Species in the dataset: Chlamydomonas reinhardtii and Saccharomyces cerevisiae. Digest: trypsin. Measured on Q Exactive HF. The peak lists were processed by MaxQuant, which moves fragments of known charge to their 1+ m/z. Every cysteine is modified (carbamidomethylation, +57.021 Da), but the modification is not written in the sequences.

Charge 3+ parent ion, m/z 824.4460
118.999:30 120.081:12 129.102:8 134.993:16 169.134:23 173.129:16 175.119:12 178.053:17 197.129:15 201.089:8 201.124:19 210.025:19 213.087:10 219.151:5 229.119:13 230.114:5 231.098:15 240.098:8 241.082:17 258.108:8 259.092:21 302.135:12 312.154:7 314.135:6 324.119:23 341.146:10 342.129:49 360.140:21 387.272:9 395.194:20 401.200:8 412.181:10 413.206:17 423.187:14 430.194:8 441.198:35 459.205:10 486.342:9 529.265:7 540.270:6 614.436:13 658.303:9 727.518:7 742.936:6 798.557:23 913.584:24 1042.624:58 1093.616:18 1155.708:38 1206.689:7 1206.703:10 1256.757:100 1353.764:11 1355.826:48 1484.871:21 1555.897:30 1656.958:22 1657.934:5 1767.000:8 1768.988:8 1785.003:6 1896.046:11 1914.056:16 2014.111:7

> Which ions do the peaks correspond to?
[(175.119, "y1"), (387.272, "y3"), (486.342, "y4"), (614.436, "y5"), (727.518, "y6"), (798.557, "y7"), (913.584, "y8"), (1042.624, "y9"), (1155.708, "y10"), (1256.757, "y11"), (1355.826, "y12"), (1484.871, "y13"), (742.936, "y13^2"), (1555.897, "y14"), (1656.958, "y15"), (1785.003, "y16"), (1914.056, "y17"), (259.092, "b2"), (360.140, "b3"), (459.205, "b4"), (1767.000, "y16-H2O"), (1896.046, "y17-H2O"), (241.082, "b2-H2O"), (342.129, "b3-H2O"), (441.198, "b4-H2O"), (540.270, "b5-H2O"), (231.098, "a2"), (173.129, "int TV-CO"), (201.089, "int AE"), (201.124, "int TV"), (229.119, "int VE"), (230.114, "int QT"), (240.098, "int EQ-H2O"), (258.108, "int EQ"), (302.135, "int TAE"), (430.194, "int EQTA")]

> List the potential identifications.
EETVVEQTAEVTIEDALKVVLR - near certain, 99%

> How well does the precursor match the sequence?
Calculated m/z: 824.4462; error: -0.2 ppm.

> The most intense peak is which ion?
m/z 1256.757 is assigned as y11, that is, the last 11 residues (TIEDALKVVLR), charge 1+.

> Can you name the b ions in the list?
b2, b3 and b4.

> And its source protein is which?
Small ribosomal subunit protein eS12 (RPS12, P48589, Saccharomyces cerevisiae), residues 12 to 33.